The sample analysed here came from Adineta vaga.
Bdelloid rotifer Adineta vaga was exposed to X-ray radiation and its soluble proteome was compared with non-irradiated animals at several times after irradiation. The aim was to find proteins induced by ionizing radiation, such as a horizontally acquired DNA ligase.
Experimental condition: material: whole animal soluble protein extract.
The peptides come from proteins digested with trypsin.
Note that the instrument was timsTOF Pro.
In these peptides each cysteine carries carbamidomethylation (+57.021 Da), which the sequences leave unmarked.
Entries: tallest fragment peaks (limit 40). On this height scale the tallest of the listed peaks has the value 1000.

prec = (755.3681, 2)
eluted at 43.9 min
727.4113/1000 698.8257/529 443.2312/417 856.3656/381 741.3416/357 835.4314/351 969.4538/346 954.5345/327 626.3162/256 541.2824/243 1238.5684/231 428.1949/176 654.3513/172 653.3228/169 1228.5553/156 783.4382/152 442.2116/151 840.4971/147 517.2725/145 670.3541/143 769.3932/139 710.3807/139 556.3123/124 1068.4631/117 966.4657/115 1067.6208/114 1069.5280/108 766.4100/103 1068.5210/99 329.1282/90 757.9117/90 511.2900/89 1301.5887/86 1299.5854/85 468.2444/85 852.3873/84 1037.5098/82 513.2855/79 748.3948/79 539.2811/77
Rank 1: LPACVIDN[Deamidated]GTGYTK
Est. probability: 0.99
Monoisotopic mass: 1508.7181 Da
Precursor error: +2.4 ppm
Cleavages seen: 9 of 13
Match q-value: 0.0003
Neutral mass: 1508.722 Da
Residues the ladder does not order: G9-T10, G11-K14
Peaks accounted for: y13++ (698.83), y8 (856.37), y7 (741.34), y9 (969.45), y6 (626.32), b5 (541.28), internal-PACV (428.19), y11 (1228.56), b4 (442.21), b7 (769.39), y10 iso1 (1069.53), y10 (1068.52), internal-PAC (329.13), y12 (1299.59), y4 (468.24), a5 (513.29)